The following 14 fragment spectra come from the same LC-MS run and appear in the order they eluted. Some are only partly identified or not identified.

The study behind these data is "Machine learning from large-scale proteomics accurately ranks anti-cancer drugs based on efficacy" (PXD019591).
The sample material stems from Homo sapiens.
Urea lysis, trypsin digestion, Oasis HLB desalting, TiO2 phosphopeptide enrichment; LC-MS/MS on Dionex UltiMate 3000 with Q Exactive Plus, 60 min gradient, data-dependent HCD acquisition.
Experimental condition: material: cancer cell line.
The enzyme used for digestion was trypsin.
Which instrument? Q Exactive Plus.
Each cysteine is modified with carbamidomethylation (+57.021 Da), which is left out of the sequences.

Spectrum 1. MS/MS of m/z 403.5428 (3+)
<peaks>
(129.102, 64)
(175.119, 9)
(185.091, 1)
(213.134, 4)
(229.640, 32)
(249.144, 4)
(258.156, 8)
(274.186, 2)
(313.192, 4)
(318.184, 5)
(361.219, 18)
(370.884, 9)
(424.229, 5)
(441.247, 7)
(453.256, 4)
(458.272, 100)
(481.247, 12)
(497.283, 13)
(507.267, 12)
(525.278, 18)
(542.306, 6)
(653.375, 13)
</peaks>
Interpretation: RTPS[Phospho]TKPSVR - 0.75; or RTPST[Phospho]KPSVR - 0.15; or RT[Phospho]PSTKPSVR - 0.05
From protein: Protein MTSS 1 (MTSS1, O43312)
Position in protein: 591-600
Species: Homo sapiens
Matched peaks, taking the likeliest candidate: y1 at 175.119; y2 at 274.186; y3 at 361.219; y4 at 458.272; y4++ at 229.640; b2 at 258.156; y4-NH3 at 441.247; b4-H3PO4 at 424.229; b5-H3PO4 at 525.278; b6-H3PO4 at 653.375; precursor-H3PO4+++ at 370.884; internal PS at 185.091

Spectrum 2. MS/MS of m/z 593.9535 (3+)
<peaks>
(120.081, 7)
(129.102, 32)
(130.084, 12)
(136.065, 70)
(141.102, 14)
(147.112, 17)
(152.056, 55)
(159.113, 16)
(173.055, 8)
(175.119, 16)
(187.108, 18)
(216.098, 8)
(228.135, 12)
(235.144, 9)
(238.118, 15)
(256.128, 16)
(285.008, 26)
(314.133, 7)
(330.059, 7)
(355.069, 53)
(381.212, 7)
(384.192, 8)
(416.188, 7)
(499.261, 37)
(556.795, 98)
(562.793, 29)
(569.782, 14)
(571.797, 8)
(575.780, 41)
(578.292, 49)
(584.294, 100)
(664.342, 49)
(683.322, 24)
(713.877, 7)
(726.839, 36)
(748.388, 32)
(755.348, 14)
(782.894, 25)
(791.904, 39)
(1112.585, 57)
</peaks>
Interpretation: VSS[Phospho]VSQPGVRPACVEK - 0.90
PTMs: phosphorylation on S3
Theoretical neutral mass: 1778.8386 Da
Precursor mass error: +0.0 ppm
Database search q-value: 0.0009
From protein: Histone demethylase UTY (UTY, O14607)
Position in protein: 499-514
Species: Homo sapiens
Order taken from the database: V1-S2, S5-Q6, P7-E15
Matched peaks: y1 at 147.112; y10 at 1112.585; y10++ at 556.795; y12++ at 664.342; y13++ at 713.877; b2 at 187.108; y1-H2O at 129.102; y1-NH3 at 130.084; y9-H2O++ at 499.261; y14-H3PO4++ at 748.388; y15-H3PO4++ at 791.904; b3-H3PO4 at 256.128; a2 at 159.113

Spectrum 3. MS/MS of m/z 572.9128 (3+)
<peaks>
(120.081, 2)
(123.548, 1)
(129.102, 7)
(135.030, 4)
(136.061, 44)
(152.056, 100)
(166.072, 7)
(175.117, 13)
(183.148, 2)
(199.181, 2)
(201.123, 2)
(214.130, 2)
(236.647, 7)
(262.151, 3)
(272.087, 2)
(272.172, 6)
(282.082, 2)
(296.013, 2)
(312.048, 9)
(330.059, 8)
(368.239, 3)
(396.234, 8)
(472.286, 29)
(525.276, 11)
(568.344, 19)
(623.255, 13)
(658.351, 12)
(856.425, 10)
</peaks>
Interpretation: RGS[Phospho]LEM[Oxidation]SSDGEPLSR - 0.99
PTMs: phosphorylation on S3 and oxidation on M6
Theoretical neutral mass: 1715.7186 Da
Precursor mass error: -1.2 ppm
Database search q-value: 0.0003
From protein: Zinc finger protein AEBP2 (AEBP2, Q6ZN18)
Position in protein: 204-218
Species: Homo sapiens
Order taken from the database: R1-G2, S3-E5, M6-D9, G10-E11, P12-L13
Matched peaks: y1 at 175.117; y2 at 262.151; y4 at 472.286; y4++ at 236.647; y6 at 658.351; b2 at 214.130; b5 at 623.255; b4-H3PO4 at 396.234; b5-H3PO4 at 525.276

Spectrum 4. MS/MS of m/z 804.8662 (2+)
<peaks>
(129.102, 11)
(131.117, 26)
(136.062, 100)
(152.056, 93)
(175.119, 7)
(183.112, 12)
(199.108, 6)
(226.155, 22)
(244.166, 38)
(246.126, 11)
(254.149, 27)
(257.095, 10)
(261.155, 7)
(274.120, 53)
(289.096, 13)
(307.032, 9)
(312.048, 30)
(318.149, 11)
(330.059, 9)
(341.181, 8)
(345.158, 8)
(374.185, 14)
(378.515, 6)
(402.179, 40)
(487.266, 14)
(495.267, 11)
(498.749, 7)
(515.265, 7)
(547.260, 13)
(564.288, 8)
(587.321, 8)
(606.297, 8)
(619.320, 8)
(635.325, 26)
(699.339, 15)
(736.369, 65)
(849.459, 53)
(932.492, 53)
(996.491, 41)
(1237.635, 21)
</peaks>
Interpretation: LCAGIM[Oxidation]ITAS[Phospho]HNPK - 0.98
PTMs: oxidation on M6 and phosphorylation on S10
Theoretical neutral mass: 1607.7201 Da
Precursor mass error: -1.4 ppm
From protein: Phosphopentomutase (PGM2, Q96G03)
Position in protein: 156-169
Species: Homo sapiens
Order taken from the database: L1-C2, M6-S10, H11-N12, P13-K14
Matched peaks: y2 at 244.166; y4 at 495.267; b2 at 274.120; b3 at 345.158; b4 at 402.179; b5 at 515.265; y1-H2O at 129.102; y2-H2O at 226.155; y3-NH3 at 341.181; y5-H3PO4 at 564.288; y6-H3PO4 at 635.325; y7-H3PO4 at 736.369; y8-H3PO4 at 849.459; y9-H3PO4 at 996.491; y9-H3PO4++ at 498.749; y12-H3PO4 at 1237.635; y12-H3PO4++ at 619.320; y13-H3PO4++ at 699.339; a2 at 246.126; a4 at 374.185; a5 at 487.266; internal CAG at 289.096; internal GIM[Oxidation] at 318.149

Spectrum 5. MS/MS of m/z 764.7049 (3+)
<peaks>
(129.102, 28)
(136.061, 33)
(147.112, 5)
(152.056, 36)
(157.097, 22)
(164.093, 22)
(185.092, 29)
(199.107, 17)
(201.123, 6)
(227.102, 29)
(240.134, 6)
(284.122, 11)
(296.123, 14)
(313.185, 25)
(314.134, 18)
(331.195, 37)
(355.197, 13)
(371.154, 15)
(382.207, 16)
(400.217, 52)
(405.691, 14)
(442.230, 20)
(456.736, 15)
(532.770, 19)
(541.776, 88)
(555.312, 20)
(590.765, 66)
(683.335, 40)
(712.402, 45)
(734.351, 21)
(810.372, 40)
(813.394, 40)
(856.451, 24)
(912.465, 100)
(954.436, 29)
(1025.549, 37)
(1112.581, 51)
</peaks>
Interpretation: SPEKIEEVLSPEGSPSKS[Phospho]PSK - 0.95
PTMs: phosphorylation on S18
Theoretical neutral mass: 2291.0934 Da
Precursor mass error: -0.2 ppm
From protein: Gamma-adducin (ADD3, Q9UEY8)
Position in protein: 664-684
Species: Homo sapiens
Order taken from the database: S1-P2, P11-E12, G13-S14, P15-S18, P19-S20
Matched peaks: y1 at 147.112; y3 at 331.195; y7 at 810.372; y7++ at 405.691; y9 at 954.436; y11++ at 590.765; b2 at 185.092; b3 at 314.134; b4 at 442.230; b5 at 555.312; b7 at 813.394; b8 at 912.465; b8++ at 456.736; b9 at 1025.549; b10 at 1112.581; y1-H2O at 129.102; y3-H2O at 313.185; y4-H3PO4 at 400.217; y7-H3PO4 at 712.402; y9-H3PO4 at 856.451; y11-H3PO4++ at 541.776; b3-H2O at 296.123; a2 at 157.097; internal PE-CO at 199.107; internal LS at 201.123; internal PE at 227.102; internal PEG at 284.122; internal PEK at 355.197; internal SPEG at 371.154

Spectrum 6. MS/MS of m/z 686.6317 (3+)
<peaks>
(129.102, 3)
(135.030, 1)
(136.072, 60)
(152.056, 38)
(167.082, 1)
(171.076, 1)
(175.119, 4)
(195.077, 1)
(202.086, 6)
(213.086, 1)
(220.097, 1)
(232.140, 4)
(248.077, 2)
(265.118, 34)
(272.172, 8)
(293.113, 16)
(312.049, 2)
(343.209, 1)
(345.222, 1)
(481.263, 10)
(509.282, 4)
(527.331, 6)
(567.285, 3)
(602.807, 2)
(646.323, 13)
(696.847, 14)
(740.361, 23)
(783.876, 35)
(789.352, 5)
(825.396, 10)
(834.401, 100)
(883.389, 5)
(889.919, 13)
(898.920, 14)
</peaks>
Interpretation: YETSSTSAGDRYDS[Phospho]LLGR - 0.99
PTMs: phosphorylation on S14
Theoretical neutral mass: 2056.8739 Da
Precursor mass error: -0.3 ppm
From protein: Protein phosphatase 1 regulatory subunit 12A (PPP1R12A, O14974)
Position in protein: 890-907
Species: Homo sapiens
Order taken from the database: Y1-E2, T3-S4, S5-L15
Matched peaks: y1 at 175.119; y2 at 232.140; y3 at 345.222; y14++ at 789.352; y16++ at 883.389; b2 at 293.113; y5-H3PO4 at 527.331; y8-H3PO4++ at 481.263; y10-H3PO4++ at 567.285; y11-H3PO4++ at 602.807; y12-H3PO4++ at 646.323; y13-H3PO4++ at 696.847; y14-H3PO4++ at 740.361; y15-H3PO4++ at 783.876; y16-H3PO4++ at 834.401; y17-H3PO4++ at 898.920; a2 at 265.118

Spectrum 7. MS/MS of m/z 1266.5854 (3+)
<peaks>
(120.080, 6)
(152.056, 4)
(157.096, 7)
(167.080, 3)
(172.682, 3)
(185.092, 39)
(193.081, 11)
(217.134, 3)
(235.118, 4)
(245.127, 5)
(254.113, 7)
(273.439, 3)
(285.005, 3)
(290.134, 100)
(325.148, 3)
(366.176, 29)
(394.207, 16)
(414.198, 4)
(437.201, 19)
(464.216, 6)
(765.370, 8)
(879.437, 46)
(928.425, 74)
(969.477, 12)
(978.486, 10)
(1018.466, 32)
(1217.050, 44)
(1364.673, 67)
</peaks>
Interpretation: VEHPNGTGVLGPHS[Phospho]PPAQPTPGPPDNTLQETGTFPSS - 0.50; or VEHPNGT[Phospho]GVLGPHSPPAQPTPGPPDNTLQETGTFPSS - 0.10
Matched peaks, taking the likeliest candidate: y2 at 193.081; y3 at 290.134; y4 at 437.201; b3 at 366.176; b18++ at 928.425; b14-H3PO4 at 1364.673; b18-H3PO4++ at 879.437; b20-H3PO4++ at 978.486; b20-H2O++ at 1018.466; internal GV at 157.096; internal PS-H2O at 167.080; internal PS at 185.092; internal FP-CO at 217.134; internal HP at 235.118; internal FP at 245.127; internal PPAQ at 394.207; imm F at 120.080

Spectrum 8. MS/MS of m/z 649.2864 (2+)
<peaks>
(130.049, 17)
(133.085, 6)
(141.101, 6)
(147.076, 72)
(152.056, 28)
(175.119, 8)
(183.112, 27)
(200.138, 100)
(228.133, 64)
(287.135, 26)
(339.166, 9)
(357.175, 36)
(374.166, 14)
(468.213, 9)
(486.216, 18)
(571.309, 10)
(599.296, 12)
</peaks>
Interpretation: NLEELNISS[Phospho]AQ - 0.60; or NLEELNIS[Phospho]SAQ - 0.40
From protein: Small ribosomal subunit protein uS17m (MRPS17, Q9Y2R5)
Position in protein: 120-130
Species: Homo sapiens
Matched peaks, taking the likeliest candidate: y1 at 147.076; b2 at 228.133; b3 at 357.175; b4 at 486.216; b5 at 599.296; y1-NH3 at 130.049; y3-H3PO4 at 287.135; y4-H3PO4 at 374.166; b3-H2O at 339.166; a2 at 200.138; a5 at 571.309

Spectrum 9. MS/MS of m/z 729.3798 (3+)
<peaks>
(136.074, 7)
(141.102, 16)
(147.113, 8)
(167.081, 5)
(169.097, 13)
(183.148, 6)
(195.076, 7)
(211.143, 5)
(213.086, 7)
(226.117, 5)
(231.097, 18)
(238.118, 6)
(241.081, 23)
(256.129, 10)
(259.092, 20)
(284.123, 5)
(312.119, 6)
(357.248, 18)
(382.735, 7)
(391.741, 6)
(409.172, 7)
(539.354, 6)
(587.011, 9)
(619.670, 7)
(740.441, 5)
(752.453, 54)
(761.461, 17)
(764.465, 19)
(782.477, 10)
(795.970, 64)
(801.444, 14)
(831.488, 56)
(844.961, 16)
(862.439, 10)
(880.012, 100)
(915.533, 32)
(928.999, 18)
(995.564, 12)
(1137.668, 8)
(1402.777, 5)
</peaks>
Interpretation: EEAPASPLRPLYPQIS[Phospho]PLK - 0.99
PTMs: phosphorylation on S16
Theoretical neutral mass: 2185.1184 Da
Precursor mass error: -0.4 ppm
From protein: Forkhead box protein K1 (FOXK1, P85037)
Position in protein: 208-226
Species: Homo sapiens
Order taken from the database: P4-A5, P7-Y12, P13-S16, P17-L18
Matched peaks: y1 at 147.113; y3 at 357.248; y7 at 862.439; y13++ at 801.444; y14++ at 844.961; y16++ at 928.999; y16+++ at 619.670; b2 at 259.092; y5-H3PO4 at 539.354; y7-H3PO4 at 764.465; y7-H3PO4++ at 382.735; y10-H3PO4 at 1137.668; y13-H3PO4++ at 752.453; y14-H3PO4++ at 795.970; y15-H3PO4++ at 831.488; y16-H3PO4++ at 880.012; y17-H3PO4++ at 915.533; b2-H2O at 241.081; b3-H2O at 312.119; b4-H2O at 409.172; a2 at 231.097; internal AP-CO at 141.102; internal AP at 169.097; internal PL-CO at 183.148; internal PL at 211.143; internal PQ at 226.117; internal PAS-H2O at 238.118; internal PAS at 256.129; internal PLRPLY at 740.441; imm Y at 136.074

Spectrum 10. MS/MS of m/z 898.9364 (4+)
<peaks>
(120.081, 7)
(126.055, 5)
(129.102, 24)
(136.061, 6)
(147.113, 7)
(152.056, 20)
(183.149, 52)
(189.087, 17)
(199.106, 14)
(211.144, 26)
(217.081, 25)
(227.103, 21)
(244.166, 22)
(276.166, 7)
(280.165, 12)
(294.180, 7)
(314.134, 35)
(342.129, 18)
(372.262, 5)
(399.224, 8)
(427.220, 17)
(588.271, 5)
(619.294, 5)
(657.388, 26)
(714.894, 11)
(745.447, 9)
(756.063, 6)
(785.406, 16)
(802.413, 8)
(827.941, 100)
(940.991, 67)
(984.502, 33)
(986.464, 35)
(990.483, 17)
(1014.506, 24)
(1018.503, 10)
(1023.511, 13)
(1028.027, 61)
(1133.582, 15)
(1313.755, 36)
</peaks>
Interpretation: SEPLPTFNQFS[Phospho]PISSPEPEDPIKDNGFGIKPK - 0.85
PTMs: phosphorylation on S11
Theoretical neutral mass: 3591.7174 Da
Precursor mass error: -0.3 ppm
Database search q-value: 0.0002
From protein: Zinc finger protein 592 (ZNF592, Q92610)
Position in protein: 132-163
Species: Homo sapiens
Order taken from the database: S1-E2, P5-Q9, F10-I13, P16-E17, P18-E19, P21-I29
Matched peaks: y1 at 147.113; y2 at 244.166; y3 at 372.262; y12 at 1313.755; y12++ at 657.388; y13++ at 714.894; y15++ at 827.941; y17++ at 940.991; y18++ at 984.502; y19++ at 1028.027; b2 at 217.081; b3 at 314.134; b4 at 427.220; b9 at 1014.506; y1-H2O at 129.102; a2 at 189.087; a4 at 399.224; internal PL-CO at 183.149; internal PT at 199.106; internal PL at 211.144; internal EP at 227.103; internal PED at 342.129; imm F at 120.081

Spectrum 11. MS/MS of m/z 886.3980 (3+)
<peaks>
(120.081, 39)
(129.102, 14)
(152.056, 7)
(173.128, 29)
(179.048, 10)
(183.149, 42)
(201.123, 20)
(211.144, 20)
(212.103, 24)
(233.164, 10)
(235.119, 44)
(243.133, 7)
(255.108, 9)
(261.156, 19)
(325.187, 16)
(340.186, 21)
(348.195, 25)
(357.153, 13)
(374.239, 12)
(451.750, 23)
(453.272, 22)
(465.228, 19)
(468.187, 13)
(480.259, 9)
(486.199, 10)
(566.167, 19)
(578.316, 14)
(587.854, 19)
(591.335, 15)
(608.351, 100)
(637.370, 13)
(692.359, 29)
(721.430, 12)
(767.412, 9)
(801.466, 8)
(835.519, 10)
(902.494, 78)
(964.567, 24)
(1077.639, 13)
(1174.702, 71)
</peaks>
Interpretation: SLFLEAACHDSDS[Phospho]LEPLNLSSGSK - 0.65; or SLFLEAACHDS[Phospho]DSLEPLNLSSGSK - 0.25
From protein: ETS domain-containing protein Elk-3 (ELK3, P41970)
Position in protein: 258-281
Species: Homo sapiens
Matched peaks, taking the likeliest candidate: y5 at 465.228; y6 at 578.316; y7 at 692.359; y9 at 902.494; y9++ at 451.750; b2 at 201.123; b3 at 348.195; y1-H2O at 129.102; a2 at 173.128; internal PLN at 325.187; internal LEP at 340.186; internal LEPL at 453.272; imm F at 120.081

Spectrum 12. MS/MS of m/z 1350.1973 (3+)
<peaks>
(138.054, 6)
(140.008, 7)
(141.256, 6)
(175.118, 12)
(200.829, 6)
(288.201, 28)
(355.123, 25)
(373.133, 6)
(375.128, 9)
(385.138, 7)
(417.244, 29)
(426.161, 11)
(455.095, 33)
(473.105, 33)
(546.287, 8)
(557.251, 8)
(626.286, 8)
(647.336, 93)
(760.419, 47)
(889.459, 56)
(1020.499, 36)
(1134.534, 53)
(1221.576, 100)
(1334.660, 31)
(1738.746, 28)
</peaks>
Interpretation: EDQALS[Phospho]KEEEMETES[Phospho]DAEVECDLSNMEITEELR - 0.50; or EDQALS[Phospho]KEEEMET[Phospho]ESDAEVECDLSNMEITEELR - 0.25; or EDQALSKEEEMET[Phospho]ES[Phospho]DAEVECDLSNMEITEELR - 0.15
From protein: Gem-associated protein 8 (GEMIN8, Q9NWZ8)
Position in protein: 112-144
Species: Homo sapiens
Matched peaks, taking the likeliest candidate: y1 at 175.118; y2 at 288.201; y3 at 417.244; y4 at 546.287; y5 at 647.336; y6 at 760.419; y7 at 889.459; y8 at 1020.499; y9 at 1134.534; y10 at 1221.576; y11 at 1334.660; y14 at 1738.746; b3 at 373.133; b5 at 557.251; b3-H2O at 355.123; b4-H2O at 426.161

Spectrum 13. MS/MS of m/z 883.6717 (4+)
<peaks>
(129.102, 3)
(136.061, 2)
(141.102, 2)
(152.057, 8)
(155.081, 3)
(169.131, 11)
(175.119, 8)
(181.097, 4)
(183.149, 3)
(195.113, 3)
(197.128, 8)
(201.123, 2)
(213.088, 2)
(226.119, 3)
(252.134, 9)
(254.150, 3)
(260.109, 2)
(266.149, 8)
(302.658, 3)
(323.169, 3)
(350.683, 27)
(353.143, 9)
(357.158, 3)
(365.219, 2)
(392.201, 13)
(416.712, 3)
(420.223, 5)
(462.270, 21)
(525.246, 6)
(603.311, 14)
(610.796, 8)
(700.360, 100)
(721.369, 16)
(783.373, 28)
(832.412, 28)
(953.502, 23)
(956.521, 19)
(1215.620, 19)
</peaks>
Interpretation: GAMPPAPVPAGTPAPPGPATMMPDGTLGLT[Phospho]PPTTER - 0.90
PTMs: phosphorylation on T30
Theoretical neutral mass: 3530.6649 Da
Precursor mass error: -2.0 ppm
From protein: Non-POU domain-containing octamer-binding protein (NONO, Q15233)
Position in protein: 399-434
Species: Homo sapiens
Order taken from the database: G1-M3, P5-A6, P7-V8, P9-A14, P15-T30, P32-E35
Matched peaks: y1 at 175.119; y5 at 603.311; y6 at 700.360; y6++ at 350.683; b3 at 260.109; b4 at 357.158; b6 at 525.246; b8 at 721.369; b14 at 1215.620; y7-H3PO4++ at 392.201; y9-H3PO4 at 953.502; internal PG at 155.081; internal PP at 195.113; internal PV at 197.128; internal PD at 213.088; internal PAG at 226.119; internal PPG at 252.134; internal PPA at 266.149; internal APPG at 323.169; internal PAPV at 365.219; internal PAPPG at 420.223; internal PPAPV at 462.270

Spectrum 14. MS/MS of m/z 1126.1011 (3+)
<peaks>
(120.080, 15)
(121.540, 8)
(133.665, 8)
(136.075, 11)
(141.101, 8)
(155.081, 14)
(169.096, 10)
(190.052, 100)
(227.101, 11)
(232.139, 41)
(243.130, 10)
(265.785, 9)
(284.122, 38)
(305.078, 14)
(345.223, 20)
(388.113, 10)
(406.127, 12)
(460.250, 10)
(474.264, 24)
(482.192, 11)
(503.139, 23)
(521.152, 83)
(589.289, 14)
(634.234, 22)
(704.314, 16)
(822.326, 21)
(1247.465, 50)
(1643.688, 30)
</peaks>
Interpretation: [Acetyl]-M[Oxidation]DTDLYDEFGNYIGPELDS[Phospho]DEDDDELGR - 0.90
PTMs: acetylation on the N-terminus, oxidation on M1 and phosphorylation on S19
Theoretical neutral mass: 3375.2810 Da
Precursor mass error: +0.1 ppm
From protein: 116 kDa U5 small nuclear ribonucleoprotein component (EFTUD2, Q15029)
Position in protein: 1-28
Species: Homo sapiens
Order taken from the database: Y6-D22, G27-R28
Matched peaks: y2 at 232.139; y3 at 345.223; y4 at 474.264; y5 at 589.289; y6 at 704.314; b1 at 190.052; b2 at 305.078; b3 at 406.127; b4 at 521.152; b5 at 634.234; y11-H3PO4 at 1247.465; y15-H3PO4++ at 822.326; b3-H2O at 388.113; b4-H2O at 503.139; internal GP at 155.081; internal PE at 227.101; internal EL at 243.130; internal GPE at 284.122; imm F at 120.080; imm Y at 136.075